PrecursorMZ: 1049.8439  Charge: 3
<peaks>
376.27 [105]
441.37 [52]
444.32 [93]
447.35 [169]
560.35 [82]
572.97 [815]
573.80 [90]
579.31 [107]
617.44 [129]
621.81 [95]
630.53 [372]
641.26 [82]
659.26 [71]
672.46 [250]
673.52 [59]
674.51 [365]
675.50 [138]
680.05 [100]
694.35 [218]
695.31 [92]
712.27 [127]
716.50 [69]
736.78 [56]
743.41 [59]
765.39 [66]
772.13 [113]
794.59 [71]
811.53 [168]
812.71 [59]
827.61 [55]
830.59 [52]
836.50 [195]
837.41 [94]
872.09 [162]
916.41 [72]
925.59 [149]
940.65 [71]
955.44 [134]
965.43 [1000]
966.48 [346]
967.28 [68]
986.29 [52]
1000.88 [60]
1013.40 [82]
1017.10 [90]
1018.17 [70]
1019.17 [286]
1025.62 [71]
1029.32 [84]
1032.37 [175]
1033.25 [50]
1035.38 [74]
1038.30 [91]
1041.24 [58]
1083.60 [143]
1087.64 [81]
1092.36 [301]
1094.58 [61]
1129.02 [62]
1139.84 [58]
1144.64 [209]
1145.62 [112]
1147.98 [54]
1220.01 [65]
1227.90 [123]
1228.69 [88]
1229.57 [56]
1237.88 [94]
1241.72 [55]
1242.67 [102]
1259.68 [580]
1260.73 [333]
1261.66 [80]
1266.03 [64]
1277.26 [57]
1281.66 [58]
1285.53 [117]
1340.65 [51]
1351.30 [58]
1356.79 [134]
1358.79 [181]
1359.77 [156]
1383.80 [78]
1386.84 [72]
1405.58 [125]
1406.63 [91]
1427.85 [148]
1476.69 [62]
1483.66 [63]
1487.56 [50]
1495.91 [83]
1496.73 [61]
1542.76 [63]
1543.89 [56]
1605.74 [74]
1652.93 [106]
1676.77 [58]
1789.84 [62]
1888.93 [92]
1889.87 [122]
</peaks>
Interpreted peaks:
376.27	y1
447.35	y2
560.35	y3
617.44	y4
674.51	y5
811.53	y6
940.65	y7
1087.64	y8
1144.64	y9
572.97	y9^2
1259.68	y10
630.53	y10^2
1358.79	y11
680.05	y11^2
1542.76	y13
772.13	y13^2
872.09	y15^2
1092.36	y19^2
1227.90	y22^2
579.31	b3
694.35	b4
765.39	b5
965.43	b7
1405.58	b11
1476.69	b12
1605.74	b13
1676.77	b14
1789.84	b15
1888.93	b16
1237.88	b21^2
1266.03	b22^2
1351.30	b24^2
1241.72	y10-H2O
1242.67	y10-NH3
1340.65	y11-H2O
827.61	y14-H2O^2
836.50	b6 or y14^2
1285.53	y23^2 or b23-H2O^2
675.50	y5+i
695.31	b4+i
812.71	y6+i
966.48	b7+i
1145.62	y9+i
1260.73	y10+i
1359.77	y11+i
1406.63	b11+i
1543.89	y13+i
1889.87	b16+i
Possible sequences:
#1 [TMT6plex]-FSDDAAEPNNDAEALVN[Deamidated]GFEHGGLAK[TMT6plex] - 98%
Modified residues: a TMT 6/10/11-plex tag on the N-terminus, deamidation on N17 and a TMT 6/10/11-plex tag on K26 | Bonds covered: 19 of 25 | From protein: Protein bicaudal D homolog 2 (BICD2, Q8TD16) | Position in protein: 285-310 | Species: Homo sapiens

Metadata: Origin (species): Homo sapiens. Digestion enzyme: trypsin. Fragmentation by CID; spectra measured on Orbitrap Fusion. Expect fragment mass errors of up to 0.5 m/z.